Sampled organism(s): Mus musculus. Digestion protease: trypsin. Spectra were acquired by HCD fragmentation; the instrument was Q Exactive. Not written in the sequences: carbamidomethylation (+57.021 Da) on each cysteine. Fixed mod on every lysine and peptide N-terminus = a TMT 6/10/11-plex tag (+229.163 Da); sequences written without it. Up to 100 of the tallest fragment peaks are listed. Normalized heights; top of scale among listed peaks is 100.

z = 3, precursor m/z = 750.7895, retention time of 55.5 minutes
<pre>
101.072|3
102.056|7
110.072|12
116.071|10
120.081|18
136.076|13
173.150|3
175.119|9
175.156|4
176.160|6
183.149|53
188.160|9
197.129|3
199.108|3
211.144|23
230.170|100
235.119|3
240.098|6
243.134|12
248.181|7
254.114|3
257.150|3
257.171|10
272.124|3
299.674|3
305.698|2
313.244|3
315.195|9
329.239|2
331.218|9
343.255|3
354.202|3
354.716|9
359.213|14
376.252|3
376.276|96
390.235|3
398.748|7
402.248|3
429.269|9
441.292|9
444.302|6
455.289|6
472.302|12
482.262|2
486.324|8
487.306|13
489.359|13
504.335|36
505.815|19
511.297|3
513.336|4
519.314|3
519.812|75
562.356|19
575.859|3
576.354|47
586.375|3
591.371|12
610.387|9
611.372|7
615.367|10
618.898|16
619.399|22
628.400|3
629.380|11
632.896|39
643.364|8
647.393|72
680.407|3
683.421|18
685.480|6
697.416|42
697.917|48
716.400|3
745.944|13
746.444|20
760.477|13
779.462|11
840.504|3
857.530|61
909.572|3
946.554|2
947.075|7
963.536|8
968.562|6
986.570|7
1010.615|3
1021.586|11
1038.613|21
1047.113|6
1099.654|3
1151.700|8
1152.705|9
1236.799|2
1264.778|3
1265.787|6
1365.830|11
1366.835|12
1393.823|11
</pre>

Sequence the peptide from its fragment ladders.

Precursor record: m/z 750.7895 | charge 3+ | neutral mass 2249.347 Da.

The y series is read from the C-terminus and starts from water plus a proton (19.018):
y1 376.276: +357.258 = K(+229.16)
y2 504.335: +128.059 = Q
y3 647.393: +143.058 = E(+14.02)
y4 760.477: +113.084 = L/I
y5 857.530: +97.053 = P
y6 986.570: +129.040 = E
y7 1099.654: +113.084 = L/I
What is left from the last y ion to MH+: 1150.70 = unidentified residues

b series, N-terminal residue first, counted from a proton (1.007):
b1 359.213: +358.206 = E with the terminal +229.16
b2 472.302: +113.089 = L/I
b3 628.400: +156.098 = R
b? 909.572: +281.172 = unidentified residues
b? 1038.613: +129.041 = E
b? 1151.700: +113.087 = L/I
b? 1264.778: +113.078 = L/I
b? 1393.823: +129.045 = E

What the steps support is ELR[281.172 Da]ELLEPLE[Methyl]QK; they leave the rest open. Any L could be I.

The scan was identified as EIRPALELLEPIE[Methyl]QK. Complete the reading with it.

281.172: PAL, 281.174 by calculation
Calculated mass 2249.340 Da; observed 2249.347 Da.

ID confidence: 0.90
Peak identities: 101.072 Imm-Q | 102.056 Imm-E | 183.149 int PI-CO | 211.144 int PI | 230.170 whole tag | 243.134 int LE | 254.114 int E[Methyl]Q-H2O | 257.150 int IE[Methyl] | 272.124 int E[Methyl]Q | 305.698 b3-H2O++ | 315.195 y3-H2O++ | 331.218 a1 | 354.202 int PIE[Methyl] | 354.716 b4-NH3++ | 359.213 b1 | 376.276 y1 | 390.235 b5-NH3++ | 398.748 b5++ | 429.269 y5++ | 444.302 a2 | 455.289 b6++ | 472.302 b2 | 482.262 int PIE[Methyl]Q | 486.324 y2-H2O | 487.306 y2-NH3 | 504.335 y2 | 511.297 b7-NH3++ | 519.812 b7++ | 576.354 b8++ | 610.387 b3-H2O | 611.372 b3-NH3 | 628.400 b3 | 629.380 y3-H2O | 632.896 b9++ | 647.393 y3 | 697.416 b10++ | 697.917 b10++ isotope | 745.944 b11++ | 746.444 b11++ isotope | 760.477 y4 | 779.462 b5-NH3 | 840.504 y5-NH3 | 857.530 y5 | 909.572 b6 | 968.562 y6-H2O | 986.570 y6 | 1010.615 a7 | 1021.586 b7-NH3 | 1038.613 b7 | 1099.654 y7 | 1151.700 b8 | 1152.705 b8 isotope | 1264.778 b9 | 1365.830 a10 | 1366.835 a10 isotope | 1393.823 b10